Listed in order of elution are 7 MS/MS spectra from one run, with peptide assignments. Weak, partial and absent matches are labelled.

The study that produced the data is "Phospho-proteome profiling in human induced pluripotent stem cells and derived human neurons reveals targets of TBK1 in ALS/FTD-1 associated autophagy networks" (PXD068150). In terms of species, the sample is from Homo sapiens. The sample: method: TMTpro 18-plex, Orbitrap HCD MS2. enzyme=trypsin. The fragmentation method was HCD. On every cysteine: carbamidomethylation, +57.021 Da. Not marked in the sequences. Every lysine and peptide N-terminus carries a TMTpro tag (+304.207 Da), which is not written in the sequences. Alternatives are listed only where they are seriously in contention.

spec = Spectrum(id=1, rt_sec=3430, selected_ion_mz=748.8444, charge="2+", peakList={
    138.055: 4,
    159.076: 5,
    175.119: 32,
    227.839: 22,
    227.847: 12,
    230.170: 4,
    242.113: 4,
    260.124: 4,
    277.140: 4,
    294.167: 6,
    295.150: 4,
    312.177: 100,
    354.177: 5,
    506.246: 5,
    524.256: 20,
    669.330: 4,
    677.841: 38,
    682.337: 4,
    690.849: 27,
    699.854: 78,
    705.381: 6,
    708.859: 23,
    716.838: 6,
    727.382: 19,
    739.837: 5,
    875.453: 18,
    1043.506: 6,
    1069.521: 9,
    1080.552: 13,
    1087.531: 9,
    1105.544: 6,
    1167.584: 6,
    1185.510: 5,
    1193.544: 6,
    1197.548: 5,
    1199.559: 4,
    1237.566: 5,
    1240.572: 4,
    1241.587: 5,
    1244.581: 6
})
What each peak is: 175.119 = y1 +R, 312.177 = y2 +H, 524.256 = y4 +PD, 705.381 = b4, 1185.510 = b8, 294.167 = y2-H2O, 295.150 = y2-NH3, 506.246 = y4-H2O, 875.453 = b6-H3PO4, 1087.531 = b8-H3PO4, 699.854 = precursor-H3PO4 2+, 739.837 = precursor-H2O 2+
Possible identities:
  GQSQTS[Phospho]PDHR: 85%
Modified residues: phosphorylation on S6

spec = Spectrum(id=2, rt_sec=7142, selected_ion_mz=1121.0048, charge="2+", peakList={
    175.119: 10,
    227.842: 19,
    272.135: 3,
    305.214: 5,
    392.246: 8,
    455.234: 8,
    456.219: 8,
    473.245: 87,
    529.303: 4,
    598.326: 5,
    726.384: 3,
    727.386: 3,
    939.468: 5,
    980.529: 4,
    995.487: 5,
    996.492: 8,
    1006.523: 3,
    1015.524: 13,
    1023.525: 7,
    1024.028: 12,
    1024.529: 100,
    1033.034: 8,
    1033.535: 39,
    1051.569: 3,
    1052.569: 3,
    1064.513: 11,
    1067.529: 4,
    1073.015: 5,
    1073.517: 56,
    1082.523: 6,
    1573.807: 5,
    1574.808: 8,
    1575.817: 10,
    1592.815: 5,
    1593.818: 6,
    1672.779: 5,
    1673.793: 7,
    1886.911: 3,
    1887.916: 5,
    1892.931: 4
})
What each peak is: 175.119 = y1 +R, 473.245 = y4 +PSN, 995.487 = y10, 392.246 = b1 +S, 529.303 = b2 +H, 272.135 = y2-NH3, 455.234 = y4-H2O, 456.219 = y4-NH3, 598.326 = b3-H3PO4, 726.384 = b4-H3PO4, 305.214 = cleaved tag
Possible identities:
  SHS[Phospho]QAS[Phospho]LAGPGPVDPSNR: 90%
Modified residues: phosphorylation on S3 and phosphorylation on S6
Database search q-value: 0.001

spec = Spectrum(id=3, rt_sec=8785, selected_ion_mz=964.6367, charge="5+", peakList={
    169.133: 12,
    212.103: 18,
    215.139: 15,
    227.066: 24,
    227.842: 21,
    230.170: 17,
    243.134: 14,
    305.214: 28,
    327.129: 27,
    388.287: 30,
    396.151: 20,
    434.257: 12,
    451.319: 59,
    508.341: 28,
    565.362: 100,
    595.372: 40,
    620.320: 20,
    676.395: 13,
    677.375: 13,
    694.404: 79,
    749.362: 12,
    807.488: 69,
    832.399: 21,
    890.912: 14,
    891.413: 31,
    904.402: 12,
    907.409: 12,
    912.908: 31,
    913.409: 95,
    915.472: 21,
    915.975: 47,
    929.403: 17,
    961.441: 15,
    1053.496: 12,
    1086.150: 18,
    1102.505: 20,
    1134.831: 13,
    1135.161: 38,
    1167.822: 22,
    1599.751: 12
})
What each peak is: 451.319 = y1 +K, 565.362 = y2 +N, 694.404 = y3 +E, 807.488 = y4 +L, 434.257 = b1 +E, 620.320 = b3 +GE, 749.362 = b4 +E, 676.395 = y3-H2O, 677.375 = y3-NH3, 832.399 = b5-H3PO4, 961.441 = b6-H3PO4, 327.129 = PND internal, 305.214 = cleaved tag
Possible identities:
  EGEET[Phospho]EGSEEDDKENDKTEEM[Oxidation]PNDS[Phospho]VLENK: 25%
  EGEETEGS[Phospho]EEDDKENDKTEEM[Oxidation]PNDS[Phospho]VLENK: 25%
  EGEET[Phospho]EGS[Phospho]EEDDKENDKTEEM[Oxidation]PNDSVLENK: 15%
  EGEET[Phospho]EGSEEDDKENDKT[Phospho]EEM[Oxidation]PNDSVLENK: 5%

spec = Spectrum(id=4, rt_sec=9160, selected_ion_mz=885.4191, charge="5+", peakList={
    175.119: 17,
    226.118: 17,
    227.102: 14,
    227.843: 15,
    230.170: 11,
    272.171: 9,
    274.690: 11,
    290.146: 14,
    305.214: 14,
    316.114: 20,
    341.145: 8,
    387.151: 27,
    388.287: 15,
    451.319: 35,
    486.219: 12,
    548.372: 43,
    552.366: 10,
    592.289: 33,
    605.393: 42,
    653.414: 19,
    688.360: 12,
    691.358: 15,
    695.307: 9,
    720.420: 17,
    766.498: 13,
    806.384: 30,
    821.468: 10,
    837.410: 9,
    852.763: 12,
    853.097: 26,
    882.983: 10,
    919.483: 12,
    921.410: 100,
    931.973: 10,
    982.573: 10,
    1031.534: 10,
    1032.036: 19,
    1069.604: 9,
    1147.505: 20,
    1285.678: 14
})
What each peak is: 451.319 = y1 +K, 548.372 = y2 +P, 274.690 = y2 2+, 605.393 = y3 +G, 592.289 = b3 +GDD, 691.358 = b4 +V, 806.384 = b5 +D, 921.410 = b6 +D, 1147.505 = b8 +PE, 227.102 = PE internal, 341.145 = PEN internal, 305.214 = cleaved tag
Possible identities:
  GDDVDDPENQNSALADTDASGGLTKES[Phospho]PDTNGPK: 35%
  GDDVDDPENQNS[Phospho]ALADTDASGGLTKESPDTNGPK: 5%
  GDDVDDPENQNSALADTDASGGLTKESPDT[Phospho]NGPK: 5%
  GDDVDDPENQNSALADTDAS[Phospho]GGLTKESPDTNGPK: 5%

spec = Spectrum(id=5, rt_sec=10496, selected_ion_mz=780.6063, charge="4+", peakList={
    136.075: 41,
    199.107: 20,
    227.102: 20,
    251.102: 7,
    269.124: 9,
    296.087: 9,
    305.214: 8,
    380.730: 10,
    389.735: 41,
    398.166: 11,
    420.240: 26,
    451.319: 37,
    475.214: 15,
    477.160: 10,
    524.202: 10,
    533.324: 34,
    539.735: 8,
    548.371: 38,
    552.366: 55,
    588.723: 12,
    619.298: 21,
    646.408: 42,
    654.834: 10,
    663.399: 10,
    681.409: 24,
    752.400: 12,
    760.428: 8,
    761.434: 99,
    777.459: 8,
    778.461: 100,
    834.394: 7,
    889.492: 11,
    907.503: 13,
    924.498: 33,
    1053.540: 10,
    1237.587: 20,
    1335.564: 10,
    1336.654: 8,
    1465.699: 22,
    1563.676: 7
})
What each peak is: 451.319 = y1 +K, 548.371 = y2 +P, 752.400 = y12 2+, 305.214 = cleaved tag
Possible identities:
  FS[Phospho]DS[Phospho]EDEAATVPGNEPTTASTPK: 60%

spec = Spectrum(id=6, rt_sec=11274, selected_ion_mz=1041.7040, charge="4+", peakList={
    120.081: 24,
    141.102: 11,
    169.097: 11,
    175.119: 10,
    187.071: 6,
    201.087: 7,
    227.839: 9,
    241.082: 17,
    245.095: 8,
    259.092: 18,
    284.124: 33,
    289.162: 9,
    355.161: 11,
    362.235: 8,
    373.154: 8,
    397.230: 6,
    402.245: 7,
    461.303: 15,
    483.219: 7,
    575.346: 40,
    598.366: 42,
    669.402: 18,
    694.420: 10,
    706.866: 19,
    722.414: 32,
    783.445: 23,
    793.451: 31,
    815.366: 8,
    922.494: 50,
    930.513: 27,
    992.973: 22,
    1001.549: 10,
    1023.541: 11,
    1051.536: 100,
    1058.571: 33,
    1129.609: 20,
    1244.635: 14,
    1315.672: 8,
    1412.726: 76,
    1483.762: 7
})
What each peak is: 175.119 = y1 +R, 289.162 = y2 +N, 402.245 = y3 +I, 598.366 = y5 +PV, 669.402 = y6 +A, 783.445 = y7 +N, 930.513 = y8 +F, 1001.549 = y9 +A, 1058.571 = y10 +G, 1129.609 = y11 +A, 1244.635 = y12 +D, 1315.672 = y13 +A, 1412.726 = y14 +P, 706.866 = y14 2+, 1483.762 = y15 +A, 362.235 = b1 +G, 461.303 = b2 +V, 575.346 = b3 +N, 722.414 = b4 +F, 793.451 = b5 +A, 922.494 = b6 +E, 1051.536 = b7 +E, 694.420 = a4, 1023.541 = a7, 141.102 = AP-CO internal, 169.097 = AP internal, 187.071 = GE internal, 201.087 = AE internal, 241.082 = EE-H2O internal, 245.095 = PM[Oxidation] internal, 259.092 = EE internal, 284.124 = PAD internal, 355.161 = APAD internal, 373.154 = PM[Oxidation]Q internal, 483.219 = PADAGA internal, 120.081 = F immonium
Possible identities:
  GVNFAEEPM[Oxidation]QSDS[Phospho]EDGEEEEAAPADAGAFNAPVINR: 50%
  GVNFAEEPM[Oxidation]QS[Phospho]DSEDGEEEEAAPADAGAFNAPVINR: 50%

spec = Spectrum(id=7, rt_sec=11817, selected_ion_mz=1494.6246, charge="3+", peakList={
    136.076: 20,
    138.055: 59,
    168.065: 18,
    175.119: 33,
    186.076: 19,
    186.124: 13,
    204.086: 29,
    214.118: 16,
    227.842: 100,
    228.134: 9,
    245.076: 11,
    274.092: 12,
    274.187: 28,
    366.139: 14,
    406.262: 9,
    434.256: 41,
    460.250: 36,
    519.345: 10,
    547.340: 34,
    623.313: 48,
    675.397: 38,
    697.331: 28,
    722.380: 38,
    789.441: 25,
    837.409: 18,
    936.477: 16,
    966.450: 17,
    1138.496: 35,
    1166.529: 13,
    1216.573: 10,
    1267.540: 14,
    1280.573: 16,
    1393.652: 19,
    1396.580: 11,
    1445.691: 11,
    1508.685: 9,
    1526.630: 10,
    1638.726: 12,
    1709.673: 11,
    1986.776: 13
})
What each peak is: 175.119 = y1 +R, 274.187 = y2 +V, 460.250 = y4 +GE, 623.313 = y5 +Y, 722.380 = y6 +V, 837.409 = y7 +D, 966.450 = y8 +E, 1138.496 = y10 +GD, 1267.540 = y11 +E, 1396.580 = y12 +E, 434.256 = b1 +E, 547.340 = b2 +I, 675.397 = b3 +Q, 789.441 = b4 +N, 936.477 = b5 +M[Oxidation], 1166.529 = b7 +DD, 1280.573 = b8 +N, 1393.652 = b9 +I, 1508.685 = b10 +D, 1709.673 = y15-H3PO4, 1216.573 = b8-CH4SO, 406.262 = a1, 519.345 = a2, 186.124 = VN-CO internal, 214.118 = VN internal, 228.134 = NI internal, 245.076 = DE internal, 136.076 = Y immonium
Possible identities:
  EIQNM[Oxidation]DDNIDETYGVNVQFES[Phospho]DEEEGDEDVYGEVR: 80%
  EIQNM[Oxidation]DDNIDET[Phospho]YGVNVQFESDEEEGDEDVYGEVR: 10%